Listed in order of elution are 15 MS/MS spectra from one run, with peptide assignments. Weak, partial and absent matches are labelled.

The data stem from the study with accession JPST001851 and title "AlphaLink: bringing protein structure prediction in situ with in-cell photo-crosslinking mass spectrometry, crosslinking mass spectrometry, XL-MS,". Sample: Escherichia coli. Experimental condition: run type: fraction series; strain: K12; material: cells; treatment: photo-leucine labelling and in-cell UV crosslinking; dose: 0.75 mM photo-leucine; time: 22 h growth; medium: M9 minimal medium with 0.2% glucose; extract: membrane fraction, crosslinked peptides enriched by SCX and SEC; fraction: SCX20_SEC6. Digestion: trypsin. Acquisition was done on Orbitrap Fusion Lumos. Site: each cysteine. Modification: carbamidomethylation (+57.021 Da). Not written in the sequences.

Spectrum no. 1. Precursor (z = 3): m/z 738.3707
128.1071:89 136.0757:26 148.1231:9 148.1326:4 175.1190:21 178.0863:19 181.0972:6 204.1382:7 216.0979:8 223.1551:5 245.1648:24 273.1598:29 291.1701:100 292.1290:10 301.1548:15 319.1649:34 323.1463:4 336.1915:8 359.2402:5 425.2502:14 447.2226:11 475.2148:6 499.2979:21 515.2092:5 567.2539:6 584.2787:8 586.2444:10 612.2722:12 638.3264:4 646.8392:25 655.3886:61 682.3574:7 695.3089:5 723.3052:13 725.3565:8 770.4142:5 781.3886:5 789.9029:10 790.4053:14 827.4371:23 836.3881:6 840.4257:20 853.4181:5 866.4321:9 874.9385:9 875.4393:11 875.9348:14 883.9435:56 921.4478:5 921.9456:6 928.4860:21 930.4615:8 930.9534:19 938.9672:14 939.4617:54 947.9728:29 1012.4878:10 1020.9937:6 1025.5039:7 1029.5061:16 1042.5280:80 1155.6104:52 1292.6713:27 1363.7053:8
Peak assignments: none made
Peptide call: unidentified
Observed mass: 2212.090 Da

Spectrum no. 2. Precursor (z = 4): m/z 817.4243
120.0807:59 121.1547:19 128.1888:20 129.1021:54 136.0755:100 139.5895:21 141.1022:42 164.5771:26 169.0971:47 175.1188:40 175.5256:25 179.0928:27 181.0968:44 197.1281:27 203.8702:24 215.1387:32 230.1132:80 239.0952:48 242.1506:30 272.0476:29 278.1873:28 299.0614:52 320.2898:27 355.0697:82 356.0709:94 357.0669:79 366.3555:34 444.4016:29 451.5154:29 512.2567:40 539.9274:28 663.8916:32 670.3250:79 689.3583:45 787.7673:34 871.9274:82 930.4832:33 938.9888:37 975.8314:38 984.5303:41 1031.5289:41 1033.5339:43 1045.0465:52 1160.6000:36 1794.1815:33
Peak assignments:
120.0807  imm. F
136.0755  imm. Y
175.1188  y1
230.1132  b2
242.1506  internal-AIG
512.2567  y4
670.3250  y6
930.4832  y8
1031.5289  y9
1045.0465  b21++
Peptide call: TQLAIGKPAPLGAHYDGQGVNFTLFSAHAER
Reliability: toss-up
Other candidates: none in contention
Observed mass: 3265.668 Da

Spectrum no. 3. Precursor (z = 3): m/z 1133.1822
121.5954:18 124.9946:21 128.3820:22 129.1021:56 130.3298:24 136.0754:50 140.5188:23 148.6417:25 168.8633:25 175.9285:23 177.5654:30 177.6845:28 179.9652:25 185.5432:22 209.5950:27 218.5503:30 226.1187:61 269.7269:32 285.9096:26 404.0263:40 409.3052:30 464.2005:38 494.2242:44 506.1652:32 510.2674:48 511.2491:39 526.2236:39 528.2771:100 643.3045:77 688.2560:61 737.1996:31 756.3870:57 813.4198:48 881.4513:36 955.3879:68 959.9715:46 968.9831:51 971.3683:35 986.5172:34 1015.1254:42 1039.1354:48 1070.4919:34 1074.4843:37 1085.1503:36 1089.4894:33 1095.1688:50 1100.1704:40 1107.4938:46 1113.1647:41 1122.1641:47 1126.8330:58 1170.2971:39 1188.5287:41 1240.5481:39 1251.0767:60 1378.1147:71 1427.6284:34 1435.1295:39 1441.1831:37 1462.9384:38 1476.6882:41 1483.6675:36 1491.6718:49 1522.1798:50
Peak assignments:
136.0754  imm. Y
510.2674  b5-H2O
511.2491  b5-NH3
528.2771  b5
643.3045  b6
756.3870  b7
1378.1147  b26++
1483.6675  y27-NH3++
Peptide call: DGNKLDLYGKVVGLHYFSDDSGSDGDM(ox)SYAR
Reliability: toss-up
Other candidates: none in contention
Observed mass: 3396.525 Da

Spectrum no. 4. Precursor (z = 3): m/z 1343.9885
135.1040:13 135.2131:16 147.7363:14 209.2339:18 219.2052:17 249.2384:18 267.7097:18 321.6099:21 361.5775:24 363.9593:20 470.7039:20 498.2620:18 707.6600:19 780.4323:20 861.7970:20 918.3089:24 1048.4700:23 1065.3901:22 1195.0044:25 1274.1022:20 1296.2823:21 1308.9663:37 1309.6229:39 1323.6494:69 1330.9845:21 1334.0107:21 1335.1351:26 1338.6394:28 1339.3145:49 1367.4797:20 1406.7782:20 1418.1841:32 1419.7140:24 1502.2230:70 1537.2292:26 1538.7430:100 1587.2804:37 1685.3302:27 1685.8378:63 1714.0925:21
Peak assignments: none made
Peptide call: unknown
Observed mass: 4028.944 Da

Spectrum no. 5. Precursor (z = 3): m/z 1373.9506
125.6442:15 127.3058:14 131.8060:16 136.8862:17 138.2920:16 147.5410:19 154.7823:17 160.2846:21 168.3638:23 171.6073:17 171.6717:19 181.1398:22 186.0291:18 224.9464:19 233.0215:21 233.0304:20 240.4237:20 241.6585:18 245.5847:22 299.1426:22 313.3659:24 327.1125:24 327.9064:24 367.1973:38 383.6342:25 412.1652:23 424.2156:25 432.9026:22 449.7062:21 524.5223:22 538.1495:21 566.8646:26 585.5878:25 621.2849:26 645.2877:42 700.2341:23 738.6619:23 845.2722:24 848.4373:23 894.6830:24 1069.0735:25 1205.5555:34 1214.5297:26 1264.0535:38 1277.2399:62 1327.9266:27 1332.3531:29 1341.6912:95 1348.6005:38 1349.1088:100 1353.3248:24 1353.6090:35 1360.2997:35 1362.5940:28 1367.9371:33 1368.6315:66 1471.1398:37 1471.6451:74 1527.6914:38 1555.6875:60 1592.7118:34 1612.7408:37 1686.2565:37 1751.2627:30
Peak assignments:
367.1973  y3
621.2849  b6
645.2877  y5
1348.6005  y22++
1349.1088  y22++ isotope
1367.9371  precursor-H2O+++
1555.6875  y26++
Peptide call: GYATDIEM(ox)IGIEDGIVEFHRNNETTSCKYDYDGYK
Reliability: toss-up
Other candidates: none in contention
Observed mass: 4118.830 Da

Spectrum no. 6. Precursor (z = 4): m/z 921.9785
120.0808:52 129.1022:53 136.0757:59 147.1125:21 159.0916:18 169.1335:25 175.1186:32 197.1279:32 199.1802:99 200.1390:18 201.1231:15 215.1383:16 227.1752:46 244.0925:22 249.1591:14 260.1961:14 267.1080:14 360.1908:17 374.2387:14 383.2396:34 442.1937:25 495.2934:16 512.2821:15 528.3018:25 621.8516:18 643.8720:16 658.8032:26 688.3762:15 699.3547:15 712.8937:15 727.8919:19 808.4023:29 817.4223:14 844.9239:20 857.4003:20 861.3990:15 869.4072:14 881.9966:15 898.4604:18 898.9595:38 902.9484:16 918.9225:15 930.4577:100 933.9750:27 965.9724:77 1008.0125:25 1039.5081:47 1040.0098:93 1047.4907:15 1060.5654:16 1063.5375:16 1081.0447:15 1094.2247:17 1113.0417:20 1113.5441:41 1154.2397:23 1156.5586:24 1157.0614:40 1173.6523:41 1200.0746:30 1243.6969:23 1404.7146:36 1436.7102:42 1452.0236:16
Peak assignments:
120.0808  imm. F
129.1022  y1-H2O
136.0757  imm. Y
147.1125  y1
169.1335  internal-PV-CO
197.1279  internal-PV
199.1802  a2
200.1390  internal-AK
201.1231  internal-IS
227.1752  b2
267.1080  internal-EH
360.1908  internal-PVY
383.2396  y3
512.2821  y4
528.3018  b5
621.8516  y10++
643.8720  b12++
727.8919  y12++
844.9239  y14++
898.4604  y16-CH4SO++
930.4577  y16++
933.9750  y17-CH4SO++
965.9724  y17++
1039.5081  y18++
1040.0098  y18++ isotope
1063.5375  b20-H2O++
1081.0447  y19-CH4SO++
1113.0417  y19++
1113.5441  y19++ isotope
1156.5586  y20++
1157.0614  y20++ isotope
1173.6523  b11
1200.0746  y21++
Peptide call: LISDVSAKPVYISSFFAGNM(ox)SPDGYRQLLEHVK
Reliability: very likely
Other candidates: none in contention
Precursor error: +5.2 ppm
Bond coverage: 15 of 32
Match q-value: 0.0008
Protein: Uncharacterized protein YbcH (ybcH, P37325)
Observed mass: 3683.885 Da

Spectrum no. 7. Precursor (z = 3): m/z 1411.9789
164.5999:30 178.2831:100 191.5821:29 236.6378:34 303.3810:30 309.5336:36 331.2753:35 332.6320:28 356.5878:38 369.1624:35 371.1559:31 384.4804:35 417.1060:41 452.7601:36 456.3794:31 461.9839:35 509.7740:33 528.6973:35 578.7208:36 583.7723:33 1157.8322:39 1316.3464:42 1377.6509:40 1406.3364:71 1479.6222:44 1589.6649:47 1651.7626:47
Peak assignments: none made
Peptide call: no peptide assigned
Observed mass: 4232.915 Da

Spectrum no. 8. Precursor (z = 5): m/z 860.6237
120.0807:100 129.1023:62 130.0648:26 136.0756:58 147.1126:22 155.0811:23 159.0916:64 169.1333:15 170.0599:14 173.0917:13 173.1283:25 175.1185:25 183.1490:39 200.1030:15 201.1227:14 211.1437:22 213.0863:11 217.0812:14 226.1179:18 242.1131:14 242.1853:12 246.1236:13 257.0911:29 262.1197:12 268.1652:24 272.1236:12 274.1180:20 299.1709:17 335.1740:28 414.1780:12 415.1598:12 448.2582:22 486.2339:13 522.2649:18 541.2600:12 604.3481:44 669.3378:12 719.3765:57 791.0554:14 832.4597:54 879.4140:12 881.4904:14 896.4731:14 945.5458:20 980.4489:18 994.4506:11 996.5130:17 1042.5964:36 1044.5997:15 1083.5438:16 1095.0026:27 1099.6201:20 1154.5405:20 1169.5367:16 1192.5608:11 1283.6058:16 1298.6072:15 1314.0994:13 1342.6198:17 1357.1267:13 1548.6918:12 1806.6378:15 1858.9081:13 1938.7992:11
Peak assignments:
120.0807  imm. F
129.1023  y1-H2O
136.0756  imm. Y
147.1126  y1
155.0811  internal-GP
159.0916  imm. W
173.1283  internal-TV-CO
183.1490  internal-PL-CO
201.1227  internal-TV
211.1437  internal-PL
217.0812  internal-DT
242.1131  internal-SGP
246.1236  a2
268.1652  internal-GPL
272.1236  internal-DGV
274.1180  b2
335.1740  y3
414.1780  b4-H2O
448.2582  y4
604.3481  y6
719.3765  y7
832.4597  y8
945.5458  y9
1042.5964  y10
1099.6201  y11
Peptide call: WSGTVTVDTTIQEHRDRGDTYNGQFFTSGPLIDGVLGMK
Reliability: very likely
Other candidates: none in contention
Precursor error: +2.8 ppm
Bond coverage: 10 of 38
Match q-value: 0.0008
Protein: Colicin I receptor (cirA, P17315)
Observed mass: 4298.082 Da

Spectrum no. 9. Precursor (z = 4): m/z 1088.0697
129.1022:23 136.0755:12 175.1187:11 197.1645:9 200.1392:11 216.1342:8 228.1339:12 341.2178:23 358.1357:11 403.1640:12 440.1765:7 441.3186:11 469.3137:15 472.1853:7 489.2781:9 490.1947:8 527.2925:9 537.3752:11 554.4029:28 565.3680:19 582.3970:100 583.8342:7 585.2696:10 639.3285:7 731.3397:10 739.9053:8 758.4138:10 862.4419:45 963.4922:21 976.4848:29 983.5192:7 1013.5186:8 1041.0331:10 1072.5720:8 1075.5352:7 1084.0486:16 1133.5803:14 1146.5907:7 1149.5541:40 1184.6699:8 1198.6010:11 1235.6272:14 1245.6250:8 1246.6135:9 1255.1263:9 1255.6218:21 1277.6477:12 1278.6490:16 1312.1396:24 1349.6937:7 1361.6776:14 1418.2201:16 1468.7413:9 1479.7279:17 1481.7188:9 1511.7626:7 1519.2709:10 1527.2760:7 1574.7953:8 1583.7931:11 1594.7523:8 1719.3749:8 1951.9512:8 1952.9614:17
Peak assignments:
175.1187  y1
200.1392  internal-AK
216.1342  internal-SK
228.1339  internal-LN
341.2178  internal-LNL
358.1357  internal-NNE
403.1640  internal-PSM(ox)A
441.3186  a4
469.3137  b4
489.2781  y4
490.1947  internal-PSM(ox)AS
527.2925  b10-H2O++
554.4029  a5
565.3680  b5-NH3
582.3970  b5
583.8342  b11-H2O++
639.3285  y11++
862.4419  y7
963.4922  y8
976.4848  y17++
1075.5352  y19-NH3++
1084.0486  y19++
1133.5803  y20++
1149.5541  y10
1184.6699  b11
1246.6135  y22-NH3++
1255.1263  y22++
1255.6218  y22++ isotope
1277.6477  y11
1278.6490  y11 isotope
1312.1396  y23++
1361.6776  y24++
1418.2201  y25++
1468.7413  y26++
1479.7279  y13
1519.2709  y27++
1574.7953  y28-NH3++
1594.7523  y14
1951.9512  y17
1952.9614  y17 isotope
Peptide call: KLNLIPSM(ox)ASIQTTLVNNEVSKPLFDMAKGETPFEINSR
Reliability: near certain
Other candidates: none in contention
Precursor error: +1.1 ppm
Bond coverage: 20 of 38
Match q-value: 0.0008
Protein: Protein YdgA (ydgA, P77804)
Observed mass: 4348.250 Da

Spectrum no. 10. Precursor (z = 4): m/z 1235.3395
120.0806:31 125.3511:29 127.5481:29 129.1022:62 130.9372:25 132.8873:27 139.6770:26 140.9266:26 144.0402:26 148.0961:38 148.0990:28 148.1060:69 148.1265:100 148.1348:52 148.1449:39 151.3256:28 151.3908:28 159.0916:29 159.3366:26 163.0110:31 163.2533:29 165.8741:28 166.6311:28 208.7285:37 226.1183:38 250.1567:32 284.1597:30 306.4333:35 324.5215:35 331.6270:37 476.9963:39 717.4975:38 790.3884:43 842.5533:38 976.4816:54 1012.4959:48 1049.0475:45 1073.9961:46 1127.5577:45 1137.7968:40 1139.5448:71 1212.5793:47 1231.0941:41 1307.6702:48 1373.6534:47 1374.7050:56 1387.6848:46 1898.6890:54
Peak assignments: none made
Peptide call: none found
Observed mass: 4937.329 Da

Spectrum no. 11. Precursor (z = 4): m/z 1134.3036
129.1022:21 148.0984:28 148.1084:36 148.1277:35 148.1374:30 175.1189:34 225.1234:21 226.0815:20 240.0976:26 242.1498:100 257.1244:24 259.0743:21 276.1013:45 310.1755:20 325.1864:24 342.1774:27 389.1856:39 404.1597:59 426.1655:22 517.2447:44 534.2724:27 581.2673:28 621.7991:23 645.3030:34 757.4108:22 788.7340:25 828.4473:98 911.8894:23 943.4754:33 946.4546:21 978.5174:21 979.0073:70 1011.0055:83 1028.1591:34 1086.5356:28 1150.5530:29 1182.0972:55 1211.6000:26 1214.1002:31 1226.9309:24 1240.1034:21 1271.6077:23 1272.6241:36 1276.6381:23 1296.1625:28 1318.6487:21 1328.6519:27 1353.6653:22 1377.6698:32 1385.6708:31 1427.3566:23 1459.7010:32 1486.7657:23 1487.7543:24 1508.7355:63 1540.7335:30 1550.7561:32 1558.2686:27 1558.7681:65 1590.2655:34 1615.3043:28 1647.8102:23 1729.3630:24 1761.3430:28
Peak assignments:
175.1189  y1
225.1234  b2-NH3
242.1498  b2
325.1864  b3-CH4SO
342.1774  internal-NNI
389.1856  b3
404.1597  internal-QM(ox)Q
426.1655  internal-YFD
517.2447  b4
645.3030  b5
757.4108  y6
828.4473  y7
943.4754  y8
979.0073  y17-CH4SO++
1011.0055  y17++
1182.0972  y20-CH4SO++
1214.1002  y20++
1271.6077  y21++
1353.6653  y23-CH4SO++
1385.6708  y23++
1508.7355  y25-CH4SO++
1540.7335  y25++
1558.2686  y26-CH4SO++
1558.7681  y26-CH4SO++ isotope
1590.2655  y26++
Peptide call: LQM(ox)QQLQQNNIVYFDLDKYDIRSDFAQM(ox)LDAHANFLR
Reliability: very likely
Other candidates: none in contention
Precursor error: +0.2 ppm
Bond coverage: 14 of 36
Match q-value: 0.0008
Protein: Peptidoglycan-associated lipoprotein (pal, P0A913)
Observed mass: 4533.185 Da

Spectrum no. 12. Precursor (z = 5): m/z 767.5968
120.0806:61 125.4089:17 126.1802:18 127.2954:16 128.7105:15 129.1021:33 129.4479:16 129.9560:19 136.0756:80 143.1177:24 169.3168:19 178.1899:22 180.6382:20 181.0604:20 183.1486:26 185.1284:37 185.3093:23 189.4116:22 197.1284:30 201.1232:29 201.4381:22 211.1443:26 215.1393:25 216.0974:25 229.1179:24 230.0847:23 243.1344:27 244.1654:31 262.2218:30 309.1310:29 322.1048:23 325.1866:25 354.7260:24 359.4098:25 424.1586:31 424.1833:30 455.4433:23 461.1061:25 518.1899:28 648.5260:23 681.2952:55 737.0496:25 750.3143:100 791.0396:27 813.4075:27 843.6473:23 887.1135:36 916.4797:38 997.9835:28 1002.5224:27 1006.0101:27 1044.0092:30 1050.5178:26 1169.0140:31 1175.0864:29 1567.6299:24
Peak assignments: none made
Peptide call: none found
Observed mass: 3832.948 Da

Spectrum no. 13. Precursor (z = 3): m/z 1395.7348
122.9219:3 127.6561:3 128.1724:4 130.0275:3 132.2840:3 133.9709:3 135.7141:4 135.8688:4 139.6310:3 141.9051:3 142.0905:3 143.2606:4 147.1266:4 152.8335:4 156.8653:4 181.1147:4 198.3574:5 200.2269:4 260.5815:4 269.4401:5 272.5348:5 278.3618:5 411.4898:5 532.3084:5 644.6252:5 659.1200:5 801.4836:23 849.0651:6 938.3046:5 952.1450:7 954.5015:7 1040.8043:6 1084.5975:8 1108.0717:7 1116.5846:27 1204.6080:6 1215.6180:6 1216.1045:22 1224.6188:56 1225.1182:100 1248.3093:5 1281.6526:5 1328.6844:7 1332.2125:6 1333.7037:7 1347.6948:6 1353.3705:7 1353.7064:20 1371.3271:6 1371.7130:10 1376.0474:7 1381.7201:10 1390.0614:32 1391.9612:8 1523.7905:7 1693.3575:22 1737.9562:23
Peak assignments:
532.3084  y5
801.4836  y8
1084.5975  y11
1108.0717  b18-NH3++
1116.5846  b18++
1216.1045  b20-NH3++
1224.6188  b20++
1225.1182  b20++ isotope
1332.2125  y25++
1390.0614  precursor-NH3+++
1737.9562  y17
Peptide call: TFNEFFVRPLRDEVRPIDTDPNVLVMPADGVISQLGK
Reliability: toss-up
Other candidates: none in contention
Observed mass: 4184.183 Da

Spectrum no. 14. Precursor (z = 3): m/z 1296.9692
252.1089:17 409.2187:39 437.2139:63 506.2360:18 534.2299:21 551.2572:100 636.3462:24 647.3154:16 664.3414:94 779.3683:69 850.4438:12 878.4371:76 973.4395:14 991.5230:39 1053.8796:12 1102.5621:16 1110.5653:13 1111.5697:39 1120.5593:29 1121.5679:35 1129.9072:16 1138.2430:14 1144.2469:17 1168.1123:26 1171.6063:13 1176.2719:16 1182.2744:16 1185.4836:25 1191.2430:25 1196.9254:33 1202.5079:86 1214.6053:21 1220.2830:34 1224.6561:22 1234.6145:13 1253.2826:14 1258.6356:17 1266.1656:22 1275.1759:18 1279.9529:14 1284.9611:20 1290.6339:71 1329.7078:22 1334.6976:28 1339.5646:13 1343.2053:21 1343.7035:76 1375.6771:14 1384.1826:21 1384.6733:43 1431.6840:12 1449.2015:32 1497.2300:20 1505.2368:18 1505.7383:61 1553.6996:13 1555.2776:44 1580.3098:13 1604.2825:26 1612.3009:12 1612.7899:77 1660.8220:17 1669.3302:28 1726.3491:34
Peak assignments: none made
Peptide call: unknown
Observed mass: 3887.886 Da

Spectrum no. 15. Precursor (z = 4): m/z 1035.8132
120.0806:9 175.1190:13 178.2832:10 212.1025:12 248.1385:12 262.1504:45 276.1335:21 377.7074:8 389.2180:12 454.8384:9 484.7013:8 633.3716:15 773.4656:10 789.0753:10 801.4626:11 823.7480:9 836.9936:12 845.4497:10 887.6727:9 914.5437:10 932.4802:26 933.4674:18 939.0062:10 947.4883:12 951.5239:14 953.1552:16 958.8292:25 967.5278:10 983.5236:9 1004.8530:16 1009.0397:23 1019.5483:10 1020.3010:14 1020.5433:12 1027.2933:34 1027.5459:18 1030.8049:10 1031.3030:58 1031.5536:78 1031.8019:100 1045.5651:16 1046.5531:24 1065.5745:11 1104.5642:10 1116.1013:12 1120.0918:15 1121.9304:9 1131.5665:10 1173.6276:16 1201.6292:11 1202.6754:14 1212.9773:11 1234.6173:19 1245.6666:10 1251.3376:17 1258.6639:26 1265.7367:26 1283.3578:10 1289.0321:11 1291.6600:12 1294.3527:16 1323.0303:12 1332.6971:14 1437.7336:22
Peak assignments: none made
Peptide call: unknown
Observed mass: 4139.224 Da